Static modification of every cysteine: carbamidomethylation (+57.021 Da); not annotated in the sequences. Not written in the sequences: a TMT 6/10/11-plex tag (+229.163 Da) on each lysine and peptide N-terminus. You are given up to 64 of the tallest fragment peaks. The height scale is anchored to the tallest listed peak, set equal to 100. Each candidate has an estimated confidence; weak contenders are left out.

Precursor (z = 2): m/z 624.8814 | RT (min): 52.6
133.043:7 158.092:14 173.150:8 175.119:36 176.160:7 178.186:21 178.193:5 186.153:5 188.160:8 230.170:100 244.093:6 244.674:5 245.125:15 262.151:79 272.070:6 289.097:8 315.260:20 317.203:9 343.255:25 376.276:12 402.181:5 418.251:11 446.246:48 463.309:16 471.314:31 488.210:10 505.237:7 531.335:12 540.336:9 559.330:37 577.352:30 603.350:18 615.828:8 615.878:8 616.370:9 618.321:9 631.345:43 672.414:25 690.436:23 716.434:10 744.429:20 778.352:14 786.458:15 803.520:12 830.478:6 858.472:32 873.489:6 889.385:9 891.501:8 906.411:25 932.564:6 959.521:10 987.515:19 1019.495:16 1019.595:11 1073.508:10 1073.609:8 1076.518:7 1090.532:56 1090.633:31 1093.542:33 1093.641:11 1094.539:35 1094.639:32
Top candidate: SEIINSK [firm, 99%]
Chemical formula: C49[13C]8H99N11[15N]2O17
Error: -0.7 ppm
Intensity explained: 32%
Backbone bonds with an ion: 6 of 6
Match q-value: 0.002
Protein match: Transmembrane protein 43 (TMEM43, Q9BTV4)
Species: Homo sapiens
Observed mass: 1247.748 Da
Stretches of unproven order: none
Interpreted peaks: 230.170: cleaved tag, 317.203: b1, 376.276: y1, 418.251: a2, 446.246: b2, 463.309: y2, 531.335: a3, 559.330: b3, 577.352: y3, 615.878: precursor-H2O^2, 616.370: precursor-NH3^2, 672.414: b4, 690.436: y4, 786.458: b5, 803.520: y5, 873.489: b6, 932.564: y6
Probably co-isolated: LQCLNESR, 2+, precursor 624.83. Ions: 175.119: y1, 262.151: y2, 471.314: b2, 505.237: y4, 618.321: y5, 631.345: b3, 744.429: b4, 778.352: y6, 858.472: b5, 906.411: y7, 987.515: b6

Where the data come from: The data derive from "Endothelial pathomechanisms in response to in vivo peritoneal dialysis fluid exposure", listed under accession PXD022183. The sample analysed here came from Homo sapiens. The sample was digested using trypsin. How were the spectra acquired? On Q Exactive, using HCD.